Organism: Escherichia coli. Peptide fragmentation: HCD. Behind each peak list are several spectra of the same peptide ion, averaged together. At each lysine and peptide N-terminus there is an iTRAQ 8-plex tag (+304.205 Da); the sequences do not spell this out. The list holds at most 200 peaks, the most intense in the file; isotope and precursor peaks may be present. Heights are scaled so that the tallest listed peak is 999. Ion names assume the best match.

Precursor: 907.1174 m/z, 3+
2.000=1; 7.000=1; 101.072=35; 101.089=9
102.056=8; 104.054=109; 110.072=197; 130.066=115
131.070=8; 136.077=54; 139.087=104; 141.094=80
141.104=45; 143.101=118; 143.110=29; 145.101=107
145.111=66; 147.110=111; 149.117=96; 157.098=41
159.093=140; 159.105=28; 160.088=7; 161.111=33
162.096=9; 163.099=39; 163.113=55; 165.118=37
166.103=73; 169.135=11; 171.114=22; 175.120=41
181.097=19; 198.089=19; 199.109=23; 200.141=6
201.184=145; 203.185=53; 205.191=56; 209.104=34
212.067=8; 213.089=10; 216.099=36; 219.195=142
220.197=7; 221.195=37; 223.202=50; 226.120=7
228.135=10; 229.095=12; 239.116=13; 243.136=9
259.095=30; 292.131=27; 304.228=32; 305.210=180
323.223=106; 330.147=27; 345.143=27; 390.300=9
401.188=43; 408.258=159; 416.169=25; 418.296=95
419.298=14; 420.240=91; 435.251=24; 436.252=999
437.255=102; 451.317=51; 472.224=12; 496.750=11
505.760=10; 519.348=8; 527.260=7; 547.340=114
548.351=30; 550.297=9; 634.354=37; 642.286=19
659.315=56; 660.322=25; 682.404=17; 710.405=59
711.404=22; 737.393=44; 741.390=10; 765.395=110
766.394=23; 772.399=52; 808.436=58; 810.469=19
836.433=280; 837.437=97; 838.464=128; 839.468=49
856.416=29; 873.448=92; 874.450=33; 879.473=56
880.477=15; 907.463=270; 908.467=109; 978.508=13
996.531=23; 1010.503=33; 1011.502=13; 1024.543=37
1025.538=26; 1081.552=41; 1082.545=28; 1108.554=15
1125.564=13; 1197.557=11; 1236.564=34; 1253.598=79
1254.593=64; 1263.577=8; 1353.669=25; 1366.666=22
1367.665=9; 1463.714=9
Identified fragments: 345.143: y3 +PDN; 659.315: y6 +GTR; 772.399: y7 +I; 873.448: y8 +T; 1010.503: y9 +H; 505.760: y9^2; 1081.552: y10 +A; 1253.598: y12 +GD; 1366.666: y13 +I; 418.296: b1 +L; 547.340: b2 +E; 710.405: b3 +Y; 838.464: b4 +Q; 1024.543: b5 +W; 1125.564: b6 +T; 1353.669: b8 +NN; 642.286: y6-NH3; 856.416: y8-NH3; 496.750: y9-H2O^2; 1236.564: y12-NH3; 1463.714: y14-NH3; 1108.554: b6-NH3; 390.300: a1; 519.348: a2; 682.404: a3; 810.469: a4; 330.147: int. TNN; 101.072: Imm-Q; 102.056: Imm-E; 110.072: Imm-H; 136.077: Imm-Y; 159.093: Imm-W; 305.210: tag ion; 419.298: b1 isotope; 548.351: b2 isotope; 660.322: y6 isotope; 711.404: b3 isotope; 839.468: b4 isotope; 874.450: y8 isotope; 1011.502: y9 isotope; 1025.538: b5 isotope; 1082.545: y10 isotope; 1254.593: y12 isotope; 1367.665: y13 isotope
Sequence: LEYQWTNNIGDAHTIGTRPDN
Est. probability: 0.99
Alternatives: -
Modifications: only the fixed ones
Molecular formula: C111[13C]7H179N34[15N]O39
Theoretical neutral mass: 2718.3305 Da
Share of listed intensity explained: 29%
Protein match: Outer membrane protein A (ompA, P0A910)
Residues the ladder does not order: G10-D11, G16-R18, P19-N21